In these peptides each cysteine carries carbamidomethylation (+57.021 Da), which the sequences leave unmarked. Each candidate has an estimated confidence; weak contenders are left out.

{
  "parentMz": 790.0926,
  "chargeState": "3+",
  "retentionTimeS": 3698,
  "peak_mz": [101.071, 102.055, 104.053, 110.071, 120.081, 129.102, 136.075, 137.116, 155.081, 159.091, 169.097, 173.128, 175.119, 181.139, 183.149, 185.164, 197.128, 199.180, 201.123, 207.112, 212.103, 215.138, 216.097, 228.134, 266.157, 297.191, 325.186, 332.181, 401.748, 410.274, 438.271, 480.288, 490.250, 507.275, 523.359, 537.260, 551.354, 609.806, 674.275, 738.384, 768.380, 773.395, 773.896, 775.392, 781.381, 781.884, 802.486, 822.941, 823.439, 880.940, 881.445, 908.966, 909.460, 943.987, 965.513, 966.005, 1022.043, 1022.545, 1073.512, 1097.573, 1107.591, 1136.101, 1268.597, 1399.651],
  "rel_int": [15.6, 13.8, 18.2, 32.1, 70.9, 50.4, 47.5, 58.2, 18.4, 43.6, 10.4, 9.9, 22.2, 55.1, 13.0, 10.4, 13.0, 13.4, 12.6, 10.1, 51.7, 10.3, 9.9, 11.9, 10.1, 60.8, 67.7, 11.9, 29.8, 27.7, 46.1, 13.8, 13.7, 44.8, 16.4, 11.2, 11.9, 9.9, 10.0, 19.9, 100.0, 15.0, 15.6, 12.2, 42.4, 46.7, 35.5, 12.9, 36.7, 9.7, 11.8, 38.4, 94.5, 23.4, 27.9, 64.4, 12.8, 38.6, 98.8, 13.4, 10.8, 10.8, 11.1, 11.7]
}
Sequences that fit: {"PGGLLLGDVAPNFEAN[+0.9840]TTVGRIR": "90%", "PGGLLLGDVAPN[+0.9840]FEANTTVGRIR": "5%"}
The peaks do not settle the modification site.
Formula: C104H170N30O33 | Theoretical neutral mass: 2367.2547 Da | Organism: Homo sapiens | Measured neutral mass: 2367.256 Da | Stretches of unproven order: P11-N16, T17-I22
Assigned peaks for the leading candidate: 909.460 y17(2+); 120.081 immonium F; 325.186 b4; 966.005 y18(2+); 297.191 a4; 212.103 b3; 438.271 b5; 1022.545 y19(2+); 823.439 y15(2+); 802.486 y7; 401.748 y7(2+); 410.274 a5; 175.119 y1; 738.384 y13(2+); 155.081 b2; 523.359 a6; 773.896 y14(2+); 102.055 immonium E; 1097.573 b22(2+); 551.354 b6; 228.134 int. GGL; 881.445 y16(2+) 13C; 1136.101 y22(2+); 1107.591 y21(2+); 674.275 int. PNFEAN[+0.9840]; 880.940 y16(2+)

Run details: The sample is from Homo sapiens. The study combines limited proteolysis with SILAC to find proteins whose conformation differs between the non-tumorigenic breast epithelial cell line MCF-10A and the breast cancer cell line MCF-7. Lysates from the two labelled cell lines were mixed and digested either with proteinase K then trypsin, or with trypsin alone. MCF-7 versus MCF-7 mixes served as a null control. Sample conditions: material: cell lysate; method: SILAC, Q Exactive; silac pair: MCF-10A vs MCF-7. Digestion of the proteins employed trypsin. Fragmentation was carried out by HCD.